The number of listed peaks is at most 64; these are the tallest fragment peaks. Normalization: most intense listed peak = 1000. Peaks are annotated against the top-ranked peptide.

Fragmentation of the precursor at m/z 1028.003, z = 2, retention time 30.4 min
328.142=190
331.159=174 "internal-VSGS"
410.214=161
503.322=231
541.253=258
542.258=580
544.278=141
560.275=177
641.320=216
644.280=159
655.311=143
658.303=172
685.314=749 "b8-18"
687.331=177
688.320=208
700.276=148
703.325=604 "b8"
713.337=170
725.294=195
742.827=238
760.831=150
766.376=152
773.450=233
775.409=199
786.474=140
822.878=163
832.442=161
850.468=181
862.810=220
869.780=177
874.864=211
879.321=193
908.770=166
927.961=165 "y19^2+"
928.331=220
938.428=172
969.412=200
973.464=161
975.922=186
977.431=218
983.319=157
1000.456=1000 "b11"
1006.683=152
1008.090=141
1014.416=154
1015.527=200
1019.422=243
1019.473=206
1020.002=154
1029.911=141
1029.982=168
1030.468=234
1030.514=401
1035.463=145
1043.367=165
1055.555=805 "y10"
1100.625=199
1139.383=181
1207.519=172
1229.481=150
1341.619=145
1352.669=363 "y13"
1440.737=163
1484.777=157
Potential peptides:
  AEATVSGSPEAPGTNVVSEPR, 25%
Observed mass: 2053.991 Da

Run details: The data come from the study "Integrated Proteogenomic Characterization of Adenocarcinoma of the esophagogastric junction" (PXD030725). Taxon: Homo sapiens. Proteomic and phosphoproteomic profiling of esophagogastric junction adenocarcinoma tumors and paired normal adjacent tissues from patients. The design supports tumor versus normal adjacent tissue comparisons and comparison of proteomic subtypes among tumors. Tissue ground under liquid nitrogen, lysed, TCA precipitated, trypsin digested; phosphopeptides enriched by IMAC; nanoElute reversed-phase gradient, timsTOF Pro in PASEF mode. Experimental condition: material: esophagogastric junction tissue. Protein cleavage by trypsin.